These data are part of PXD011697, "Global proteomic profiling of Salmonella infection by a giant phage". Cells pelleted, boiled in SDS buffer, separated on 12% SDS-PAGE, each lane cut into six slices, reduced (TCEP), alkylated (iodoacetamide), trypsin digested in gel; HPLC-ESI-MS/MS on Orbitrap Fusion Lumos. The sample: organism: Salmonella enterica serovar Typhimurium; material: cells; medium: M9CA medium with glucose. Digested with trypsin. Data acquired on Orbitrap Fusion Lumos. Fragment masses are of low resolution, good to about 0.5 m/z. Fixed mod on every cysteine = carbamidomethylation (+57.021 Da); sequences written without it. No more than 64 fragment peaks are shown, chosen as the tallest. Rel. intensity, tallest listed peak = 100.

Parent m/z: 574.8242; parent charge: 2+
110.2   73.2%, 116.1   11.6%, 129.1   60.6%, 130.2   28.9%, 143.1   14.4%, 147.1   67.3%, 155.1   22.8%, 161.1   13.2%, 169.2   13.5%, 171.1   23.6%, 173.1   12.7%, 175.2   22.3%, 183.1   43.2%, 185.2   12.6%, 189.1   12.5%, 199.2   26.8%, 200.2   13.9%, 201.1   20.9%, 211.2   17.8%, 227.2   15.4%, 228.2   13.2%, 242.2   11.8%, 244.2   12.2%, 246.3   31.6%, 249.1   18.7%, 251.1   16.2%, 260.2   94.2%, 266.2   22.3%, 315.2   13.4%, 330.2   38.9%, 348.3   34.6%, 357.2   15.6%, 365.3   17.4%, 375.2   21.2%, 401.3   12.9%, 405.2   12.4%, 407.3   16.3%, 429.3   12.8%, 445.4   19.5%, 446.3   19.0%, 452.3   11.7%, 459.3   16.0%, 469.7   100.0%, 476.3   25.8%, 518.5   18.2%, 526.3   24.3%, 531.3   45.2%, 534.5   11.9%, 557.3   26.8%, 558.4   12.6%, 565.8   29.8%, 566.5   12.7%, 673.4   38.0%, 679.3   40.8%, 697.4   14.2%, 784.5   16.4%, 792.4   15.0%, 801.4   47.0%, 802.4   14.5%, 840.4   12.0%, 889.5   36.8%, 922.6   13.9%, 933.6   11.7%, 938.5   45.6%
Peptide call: PLHQVQADLK
Assignment confidence: moderate, 80%
Competing matches: PIHQVQADLK [very weak, 15%]
Precursor neutral mass: 1147.634 Da
Marked peaks, assuming the first: [(147.1, "y1"), (260.2, "y2"), (375.2, "y3"), (673.4, "y6"), (801.4, "y7"), (401.3, "y7^2"), (938.5, "y8"), (469.7, "y8^2"), (526.3, "y9^2"), (211.2, "b2"), (348.3, "b3"), (476.3, "b4"), (889.5, "b8"), (129.1, "y1-18"), (242.2, "y2-18"), (357.2, "y3-18"), (784.5, "y7-17"), (330.2, "b3-18"), (459.3, "b4-17"), (183.1, "a2"), (557.3, "y5-17 or b5-18"), (565.8, "p-18^2"), (110.2, "immonium H"), (802.4, "y7 M+1")]